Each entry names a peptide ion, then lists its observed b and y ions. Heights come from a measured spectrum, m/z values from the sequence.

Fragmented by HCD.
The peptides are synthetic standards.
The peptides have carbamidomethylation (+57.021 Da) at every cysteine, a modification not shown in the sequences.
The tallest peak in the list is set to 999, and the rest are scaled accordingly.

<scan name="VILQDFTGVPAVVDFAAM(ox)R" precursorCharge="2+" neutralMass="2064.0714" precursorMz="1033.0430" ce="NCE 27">
<productMz>175.119 213.160 322.154 326.244 393.191 454.302 464.229 498.253 546.779 569.329 596.313 611.297 716.398 726.324 817.445 825.392 870.425 874.467 924.461 926.967 973.535 995.498 1092.551 1191.619 1240.694 1248.641 1349.688 1496.757 1611.784 1739.842 1852.926</productMz>
<abundance>8 72 9 31 21 22 21 2 8 42 6 48 31 55 24 62 12 74 29 14 121 15 999 53 5 183 143 62 67 12 5</abundance>
<assignment>"y1" "b2" "y2" "b3" "y3" "b4" "y4" "y9(2+)" "y10(2+)" "b5" "y11(2+)" "y5" "b6" "y6" "b7" "y7" "y16(2+)" "b8" "y8" "y17(2+)" "b9" "y9" "y10" "y11" "b12" "y12" "y13" "y14" "y15" "y16" "y17"</assignment>
</scan>

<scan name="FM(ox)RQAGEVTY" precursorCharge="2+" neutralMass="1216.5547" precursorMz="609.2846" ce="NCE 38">
<productMz>182.081 283.129 418.690 451.212 579.271 707.329 836.372 935.440</productMz>
<abundance>999 371 71 100 54 96 586 119</abundance>
<assignment>"y1" "y2" "b7(2+)" "b3" "b4" "b6" "b7" "b8"</assignment>
</scan>

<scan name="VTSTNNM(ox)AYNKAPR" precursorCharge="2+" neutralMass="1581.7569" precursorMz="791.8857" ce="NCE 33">
<productMz>175.119 201.123 272.172 343.209 471.304 483.745 540.766 585.347 597.788 617.289 648.312 691.828 742.352 748.410 819.447 966.483 1080.526 1194.568 1295.616 1382.648</productMz>
<abundance>181 246 999 815 200 40 44 402 176 34 280 504 437 449 654 234 251 190 98 93</abundance>
<assignment>"y1" "b2" "y2" "y3" "y4" "y8(2+)" "y9(2+)" "y5" "y10(2+)" "b6" "y11(2+)" "y12(2+)" "y13(2+)" "y6" "y7" "y8" "y9" "y10" "y11" "y12"</assignment>
</scan>

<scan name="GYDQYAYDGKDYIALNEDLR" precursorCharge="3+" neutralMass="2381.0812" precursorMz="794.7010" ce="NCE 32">
<productMz>175.119 221.092 288.203 336.119 403.230 464.178 532.273 627.241 646.315 698.278 703.867 759.400 761.381 830.437 842.912 878.431 943.521 959.963 1023.992 1081.505 1106.584 1221.611 1276.512 1406.727 1439.575 1521.754 1684.818</productMz>
<abundance>137 268 634 219 95 33 104 74 549 53 112 476 132 999 104 170 266 165 26 100 185 190 57 49 75 33 21</abundance>
<assignment>"y1" "b2" "y2" "b3" "y3" "b4" "y4" "b5" "y5" "b6" "y12(2+)" "y6" "y13(2+)" "y7" "y14(2+)" "y15(2+)" "y8" "y16(2+)" "y17(2+)" "y18(2+)" "y9" "y10" "b11" "y12" "b12" "y13" "y14"</assignment>
</scan>

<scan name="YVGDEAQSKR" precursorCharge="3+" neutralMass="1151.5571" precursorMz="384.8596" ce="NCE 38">
<productMz>175.119 295.174 390.246 417.209 445.720 518.305 589.342 718.384 890.433</productMz>
<abundance>999 115 419 99 206 301 489 232 136</abundance>
<assignment>"y1" "y5(2+)" "y3" "y7(2+)" "y8(2+)" "y4" "y5" "y6" "y8"</assignment>
</scan>

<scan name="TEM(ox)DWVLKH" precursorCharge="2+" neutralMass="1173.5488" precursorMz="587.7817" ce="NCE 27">
<productMz>156.077 231.098 284.172 341.705 378.133 397.256 472.737 493.160 496.324 537.258 679.239 682.404 778.308 797.430 891.392 944.466 1019.487 1073.508</productMz>
<abundance>999 404 231 12 69 232 487 163 155 173 134 229 161 240 81 412 41 24</abundance>
<assignment>"y1" "b2" "y2" "y5(2+)" "b3" "y3" "y7(2+)" "b4" "y4" "y8(2+)" "b5" "y5" "b6" "y6" "b7" "y7" "b8" "y8"</assignment>
</scan>

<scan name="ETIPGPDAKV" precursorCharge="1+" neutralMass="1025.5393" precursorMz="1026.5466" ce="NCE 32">
<productMz>231.098 246.181 317.218 344.182 432.245 529.298 586.320 683.372 781.373 796.456 897.504 909.468</productMz>
<abundance>14 22 43 8 7 95 60 999 9 62 8 7</abundance>
<assignment>"b2" "y2" "y3" "b3" "y4" "y5" "y6" "y7" "b8" "y8" "y9" "b9"</assignment>
</scan>

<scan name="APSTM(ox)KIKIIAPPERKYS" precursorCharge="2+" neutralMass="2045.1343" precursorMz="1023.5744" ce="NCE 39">
<productMz>169.097 256.129 357.177 397.208 504.212 553.309 632.307 745.391 779.405 876.457 947.495 1060.579 1173.663 1301.758 1414.842 1542.937</productMz>
<abundance>258 134 124 37 83 216 76 55 139 999 615 742 707 812 331 105</abundance>
<assignment>"b2" "b3" "b4" "y3" "b5" "y4" "b6" "b7" "y6" "y7" "y8" "y9" "y10" "y11" "y12" "y13"</assignment>
</scan>

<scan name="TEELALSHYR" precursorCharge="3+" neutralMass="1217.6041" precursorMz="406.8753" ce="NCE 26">
<productMz>175.119 231.098 238.124 281.640 338.182 360.140 373.701 430.243 473.224 475.241 494.764 544.261 559.285 562.273 657.345 675.357 744.377 746.394 859.478</productMz>
<abundance>102 595 93 185 490 87 500 433 24 314 564 70 265 999 18 536 5 709 104</abundance>
<assignment>"y1" "b2" "y3(2+)" "y4(2+)" "y2" "b3" "y6(2+)" "y7(2+)" "b4" "y3" "y8(2+)" "b5" "y9(2+)" "y4" "b6" "y5" "b7" "y6" "y7"</assignment>
</scan>

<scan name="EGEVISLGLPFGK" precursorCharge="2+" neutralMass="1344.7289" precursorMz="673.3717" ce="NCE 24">
<productMz>147.113 187.071 204.134 316.114 351.203 415.182 448.255 466.284 528.266 561.340 615.298 618.361 728.383 731.445 785.404 818.477 898.488 931.561 1030.630 1216.694</productMz>
<abundance>49 36 66 289 18 254 572 21 175 83 48 403 41 221 65 999 58 546 152 25</abundance>
<assignment>"y1" "b2" "y2" "b3" "y3" "b4" "y4" "y9(2+)" "b5" "y5" "b6" "y6" "b7" "y7" "b8" "y8" "b9" "y9" "y10" "y12"</assignment>
</scan>